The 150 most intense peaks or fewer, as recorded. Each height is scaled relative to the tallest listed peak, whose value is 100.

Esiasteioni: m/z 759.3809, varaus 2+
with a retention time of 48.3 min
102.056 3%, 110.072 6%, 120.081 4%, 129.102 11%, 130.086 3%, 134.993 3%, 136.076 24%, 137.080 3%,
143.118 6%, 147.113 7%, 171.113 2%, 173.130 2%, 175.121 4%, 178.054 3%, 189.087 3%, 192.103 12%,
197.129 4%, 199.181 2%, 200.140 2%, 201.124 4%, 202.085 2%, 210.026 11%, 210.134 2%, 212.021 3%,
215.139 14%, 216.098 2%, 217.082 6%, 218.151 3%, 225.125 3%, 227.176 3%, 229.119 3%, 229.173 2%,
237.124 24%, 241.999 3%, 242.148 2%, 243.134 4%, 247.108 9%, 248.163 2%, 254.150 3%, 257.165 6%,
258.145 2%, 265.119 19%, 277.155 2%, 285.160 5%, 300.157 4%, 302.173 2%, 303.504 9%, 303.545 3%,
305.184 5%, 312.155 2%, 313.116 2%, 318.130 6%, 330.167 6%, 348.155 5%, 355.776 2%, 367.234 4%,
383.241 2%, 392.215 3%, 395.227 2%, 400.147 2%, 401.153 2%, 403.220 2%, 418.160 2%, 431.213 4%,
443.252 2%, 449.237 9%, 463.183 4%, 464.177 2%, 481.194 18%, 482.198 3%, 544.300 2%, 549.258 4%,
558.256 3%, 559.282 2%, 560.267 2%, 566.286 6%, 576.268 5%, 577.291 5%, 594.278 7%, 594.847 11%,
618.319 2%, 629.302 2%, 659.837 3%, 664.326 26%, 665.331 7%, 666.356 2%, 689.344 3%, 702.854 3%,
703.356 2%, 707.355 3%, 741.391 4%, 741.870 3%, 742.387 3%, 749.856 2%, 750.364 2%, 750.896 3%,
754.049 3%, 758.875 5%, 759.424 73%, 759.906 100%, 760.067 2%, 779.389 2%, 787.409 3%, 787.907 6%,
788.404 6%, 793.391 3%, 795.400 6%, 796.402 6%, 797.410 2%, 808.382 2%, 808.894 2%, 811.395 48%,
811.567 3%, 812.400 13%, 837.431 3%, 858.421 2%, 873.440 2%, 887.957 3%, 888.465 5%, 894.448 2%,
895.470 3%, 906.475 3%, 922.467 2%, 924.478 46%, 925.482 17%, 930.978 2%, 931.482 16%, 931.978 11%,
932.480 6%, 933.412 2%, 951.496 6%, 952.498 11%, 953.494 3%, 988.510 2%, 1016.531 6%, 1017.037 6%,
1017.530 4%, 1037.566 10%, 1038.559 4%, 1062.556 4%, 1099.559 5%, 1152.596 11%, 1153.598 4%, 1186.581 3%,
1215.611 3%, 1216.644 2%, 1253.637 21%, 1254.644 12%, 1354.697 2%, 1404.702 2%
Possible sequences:
#1 YTTDILFSQGSSAK, probability 99%
Modifications: none; Elemental formula: C67H104N16O24; Theoretical neutral mass: 1516.7409 Da; Error: +4.2 ppm; Matched intensity: 46%; Bonds covered: 13 of 13; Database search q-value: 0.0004; Measured neutral mass: 1516.747 Da
Explained peaks: 120.081 is imm(F), 129.102 is y1-H2O, 130.086 is y1-NH3, 136.076 is imm(Y), 137.080 is imm(Y) isotope, 147.113 is y1, 189.087 is int. TD-CO, 199.181 is int. IL-CO, 200.140 is y2-H2O, 201.124 is y2-NH3, 216.098 is int. SQ, 217.082 is int. TD, 218.151 is y2, 227.176 is int. IL, 229.119 is int. DI, 237.124 is a2, 247.108 is b2-H2O, 265.119 is b2, 305.184 is y3, 312.155 is int. TDI-H2O, 318.130 is int. TTD, 330.167 is int. TDI, 348.155 is b3-H2O, 392.215 is y4, 431.213 is int. TTDI, 443.252 is int. TDIL, 449.237 is y5, 463.183 is b4-H2O, 481.194 is b4, 482.198 is b4 isotope, 559.282 is y6-H2O, 560.267 is y6-NH3, 566.286 is a5, 576.268 is b5-H2O, 577.291 is y6, 594.278 is b5, 618.319 is y12-H2O^2, 664.326 is y7, 665.331 is y7 isotope, 707.355 is b6, 793.391 is y8-H2O, 811.395 is y8, 812.400 is y8 isotope, 906.475 is y9-H2O, 924.478 is y9, 925.482 is y9 isotope, 1037.566 is y10, 1152.596 is y11, 1153.598 is y11 isotope, 1253.637 is y12, 1254.644 is y12 isotope, 1354.697 is y13

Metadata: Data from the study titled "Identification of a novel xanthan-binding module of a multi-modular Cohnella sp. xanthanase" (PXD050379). The sample derives from Cohnella sp. A xanthan-degrading Cohnella sp. isolate from spoiled food thickener was grown on LB, glucose mineral medium or xanthan mineral medium. Culture supernatant secretomes (three biological replicates per medium) were compared by label-free proteomics to find xanthan-induced enzymes, leading to the xanthanase CspXan9 and its novel CBM66 xanthan-binding module. Cleavage enzyme: trypsin. Acquisition: HCD on Q Exactive HF.